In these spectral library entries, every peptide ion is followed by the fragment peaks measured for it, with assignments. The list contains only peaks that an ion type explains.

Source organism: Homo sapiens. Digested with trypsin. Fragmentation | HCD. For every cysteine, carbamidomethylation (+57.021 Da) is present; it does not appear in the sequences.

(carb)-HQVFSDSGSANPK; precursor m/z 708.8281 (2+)
'120.081': 8 (imm(F))
'129.102': 29 (y1-H2O)
'147.113': 15 (y1)
'153.077': 57 (a1)
'181.072': 53 (b1)
'200.139': 8 (int QV-CO)
'212.103': 8 (int NP)
'216.097': 17 (int GSA)
'226.155': 19 (y2-H2O)
'228.134': 9 (int QV)
'244.165': 97 (y2)
'292.103': 51 (b2-NH3)
'309.130': 74 (b2)
'341.181': 18 (y3-NH3)
'358.208': 33 (y3)
'391.172': 43 (b3-NH3)
'408.198': 20 (b3)
'429.245': 11 (y4)
'516.275': 9 (y5)
'538.242': 7 (b4-NH3)
'573.301': 16 (y6)
'660.329': 29 (y7)
'775.355': 17 (y8)
'862.388': 44 (y9)
'991.444': 8 (y10-H2O)
'1009.456': 100 (y10)
'1108.524': 57 (y11)
'1219.563': 14 (y12-NH3)
'1236.583': 30 (y12)
Match probability: 99%

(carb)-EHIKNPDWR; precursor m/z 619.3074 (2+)
'158.092': 2 (y1-NH3)
'175.119': 15 (y1)
'223.155': 10 (int HI-CO)
'251.150': 7 (int HI)
'282.119': 3 (a2)
'310.114': 56 (b2)
'361.198': 100 (y2)
'395.204': 3 (a3)
'423.198': 9 (b3)
'455.222': 5 (int KNPD)
'533.282': 8 (y8(2+))
'551.291': 3 (b4)
'556.250': 2 (y4-NH3)
'573.276': 17 (y4)
'610.793': 4 (precursor-NH3(2+))
'647.325': 2 (b5-H2O)
'648.310': 2 (b5-NH3)
'670.293': 3 (y5-NH3)
'687.319': 25 (y5)
'798.390': 4 (y6-NH3)
'815.414': 61 (y6)
'860.391': 3 (b7-NH3)
'877.410': 5 (b7)
'911.469': 2 (y7-NH3)
'928.499': 31 (y7)
Match probability: 99%

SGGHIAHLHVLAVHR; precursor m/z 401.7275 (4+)
'110.071': 75 (imm(H))
'145.061': 7 (b2)
'156.592': 5 (y2(2+))
'175.118': 42 (y1)
'195.087': 12 (int GH)
'206.127': 7 (y3(2+))
'209.139': 8 (int HV-CO)
'223.154': 5 (int HI-CO)
'237.134': 5 (int HV)
'251.150': 8 (int HI)
'252.108': 7 (int GGH)
'277.836': 5 (y7(3+))
'298.185': 6 (y5(2+))
'311.146': 6 (a4)
'312.177': 51 (y2)
'322.187': 6 (int HIA)
'339.141': 7 (b4)
'411.244': 41 (y3)
'416.249': 18 (y7(2+))
'424.225': 5 (a5)
'446.729': 4 (b9-H2O(2+))
'452.223': 13 (b5)
'455.734': 79 (b9(2+))
'468.277': 7 (y12(3+))
'482.282': 100 (y4)
'487.285': 5 (y13(3+))
'505.269': 42 (b10(2+))
'506.290': 23 (y14(3+))
'523.263': 5 (b6)
'541.318': 4 (y9(2+))
'561.810': 6 (b11(2+))
'595.365': 58 (y5)
'597.325': 6 (b12(2+))
'633.381': 7 (y11(2+))
'633.885': 7 (y11(2+) M+1)
'660.319': 16 (b7)
'694.433': 33 (y6)
'773.408': 23 (b8)
'831.495': 17 (y7)
Match probability: 99%

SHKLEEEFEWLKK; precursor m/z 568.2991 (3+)
'110.071': 57 (imm(H))
'120.081': 62 (imm(F))
'129.102': 100 (y1-H2O)
'130.086': 26 (y1-NH3)
'147.113': 43 (y1)
'159.091': 40 (imm(W))
'197.103': 14 (a2)
'225.098': 92 (b2)
'242.186': 14 (int KL)
'249.123': 10 (int EF-CO)
'275.207': 35 (y2)
'277.118': 12 (int EF)
'353.192': 9 (b3)
'388.292': 19 (y3)
'418.200': 9 (b7-H2O(2+))
'425.745': 21 (y6(2+))
'427.206': 24 (b7(2+))
'463.198': 8 (int FEW)
'466.277': 11 (b4)
'491.730': 9 (b8-H2O(2+))
'500.739': 11 (b8(2+))
'539.288': 20 (y12(3+))
'539.623': 24 (y12(3+) M+1)
'546.280': 8 (y8-NH3(2+))
'562.294': 33 (precursor-H2O(3+))
'565.261': 10 (b9(2+))
'574.370': 55 (y4)
'577.307': 16 (b5-H2O)
'595.315': 14 (b5)
'658.297': 11 (b10(2+))
'675.847': 18 (y10(2+))
'676.354': 21 (y10(2+) M+1)
'703.411': 44 (y5)
'706.345': 8 (b6-H2O)
'724.360': 11 (b6)
'739.895': 69 (y11(2+))
'835.384': 11 (b7-H2O)
'850.482': 50 (y6)
'853.405': 20 (b7)
'979.523': 14 (y7)
'1108.565': 11 (y8)
'1129.517': 15 (b9)
'1315.602': 9 (b10)
'1428.689': 8 (b11)
Match probability: 99%